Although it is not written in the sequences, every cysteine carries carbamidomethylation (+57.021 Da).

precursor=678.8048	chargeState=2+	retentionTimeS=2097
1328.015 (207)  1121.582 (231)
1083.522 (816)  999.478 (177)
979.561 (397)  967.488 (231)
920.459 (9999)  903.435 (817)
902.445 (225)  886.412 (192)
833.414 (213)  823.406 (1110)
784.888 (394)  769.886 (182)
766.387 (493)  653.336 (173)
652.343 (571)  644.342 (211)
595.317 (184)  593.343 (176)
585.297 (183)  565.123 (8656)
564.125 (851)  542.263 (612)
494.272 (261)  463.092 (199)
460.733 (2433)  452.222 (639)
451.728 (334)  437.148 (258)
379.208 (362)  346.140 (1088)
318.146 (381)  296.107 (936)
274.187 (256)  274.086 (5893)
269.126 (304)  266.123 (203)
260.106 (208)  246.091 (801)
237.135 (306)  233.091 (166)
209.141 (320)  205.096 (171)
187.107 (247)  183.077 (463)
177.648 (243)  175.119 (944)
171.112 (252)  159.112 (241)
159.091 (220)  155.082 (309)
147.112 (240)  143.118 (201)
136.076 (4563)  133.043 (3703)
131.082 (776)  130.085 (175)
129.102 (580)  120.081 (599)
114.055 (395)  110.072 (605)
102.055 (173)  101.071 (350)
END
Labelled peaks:
* 175.12 = y1 +R
* 274.19 = y2 +V
* 494.27 = y4 +GY
* 595.32 = y5 +T
* 652.34 = y6 +G
* 766.39 = y7 +N
* 823.41 = y8 +G
* 920.46 = y9 +P
* 460.73 = y9 2+
* 1083.52 = y10 +Y
* 542.26 = y10 2+
* 114.06 = b1 +(+42.01)-A
* 274.09 = b2 +C
* 437.15 = b3 +Y
* 902.45 = y9-H2O
* 903.44 = y9-NH3
* 451.73 = y9-H2O 2+
* 452.22 = y9-NH3 2+
* 246.09 = a2
* 155.08 = int. PG
* 269.13 = int. PGN
* 318.15 = int. YPG
* 133.04 = immonium C(cam)
* 136.08 = immonium Y
Match: (+42.01)-ACYPGNGTGYVR
P(correct): 99%
Calculated mass: 1355.5928 Da
Intensity explained: 62%
Bond coverage: 10 of 11
Observed mass: 1355.595 Da
Residues whose order the peaks leave open: G9-Y10

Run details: The origin of the sample is Homo sapiens. Recorded for this sample: strain: HEK293T; medium: DMEM with 10% fetal calf serum and 2 mM glutamine; method: Q Exactive, HCD, label-free. The method of fragmentation was HCD.